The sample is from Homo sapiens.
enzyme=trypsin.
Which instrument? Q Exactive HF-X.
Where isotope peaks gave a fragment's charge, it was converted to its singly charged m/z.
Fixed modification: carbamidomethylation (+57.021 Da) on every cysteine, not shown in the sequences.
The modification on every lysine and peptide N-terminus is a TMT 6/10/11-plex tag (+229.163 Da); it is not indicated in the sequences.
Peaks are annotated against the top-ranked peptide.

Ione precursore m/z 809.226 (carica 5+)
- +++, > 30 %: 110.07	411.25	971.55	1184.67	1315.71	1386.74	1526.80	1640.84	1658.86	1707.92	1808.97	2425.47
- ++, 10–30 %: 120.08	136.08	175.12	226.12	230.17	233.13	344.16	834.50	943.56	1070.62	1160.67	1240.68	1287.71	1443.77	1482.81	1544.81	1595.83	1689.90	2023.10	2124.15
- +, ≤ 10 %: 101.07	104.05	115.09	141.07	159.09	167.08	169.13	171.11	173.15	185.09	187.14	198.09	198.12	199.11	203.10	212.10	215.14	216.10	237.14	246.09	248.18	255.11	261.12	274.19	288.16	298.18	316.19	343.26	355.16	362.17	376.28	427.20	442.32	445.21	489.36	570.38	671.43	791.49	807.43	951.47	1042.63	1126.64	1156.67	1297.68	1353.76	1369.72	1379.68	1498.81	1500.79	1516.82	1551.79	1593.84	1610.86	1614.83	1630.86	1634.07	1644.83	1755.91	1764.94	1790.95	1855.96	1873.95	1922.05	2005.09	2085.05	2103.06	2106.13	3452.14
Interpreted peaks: imm. Q (101.07); imm. M (104.05); imm. H (110.07); imm. Y (136.08); imm. W (159.09); int(TP-CO) (171.11); y1 (175.12); int(TT-H2O) (185.09); int(TI-CO) (187.14); int(TN-H2O) (198.09); int(PQ-CO) (198.12); int(TP) (199.11); int(TT) (203.10); int(NP) (212.10); int(TI) (215.14); int(TN) (216.10); int(PQ) (226.12); whole tag (230.17); int(PY-CO) (233.13); int(HV) (237.14); int(NM) (246.09); int(PY) (261.12); y2 (274.19); int(TTI-H2O) (298.18); int(TTI) (316.19); b1 (343.26); int(PYT-H2O) (344.16); int(PQE) (355.16); int(PYT) (362.17); y3 (411.25); b2 (442.32); b3 (570.38); b4 (671.43); b5 (834.50); a6 (943.56); b6 (971.55); a7 (1042.63); b7 (1070.62); y7 (1126.64); a8 (1156.67); b8 (1184.67); y8 (1240.68); a9 (1287.71); b9 (1315.71); y9 (1353.76); b10-NH3 (1369.72); b10 (1386.74); b11 (1443.77); y10 (1482.81); a12 (1516.82); b12-H2O (1526.80); b12 (1544.81); y11-NH3 (1593.84); y11 (1610.86); a13 (1630.86); b13-H2O (1640.84); b13 (1658.86); y12-H2O (1689.90); y12 (1707.92); b14 (1755.91); y13-H2O (1790.95); y13 (1808.97); y14 (1922.05); y15-H2O (2005.09); y15 (2023.10); b17-H2O (2103.06); y16-H2O (2106.13); y16 (2124.15)
Putative peptide: IVQTYHVNMAGTNPYTTITPQEINGKWDHVR (high, 99%)
Intensity explained: 84%; Backbone bonds with an ion: 27 of 30; Neutral mass: 4041.094 Da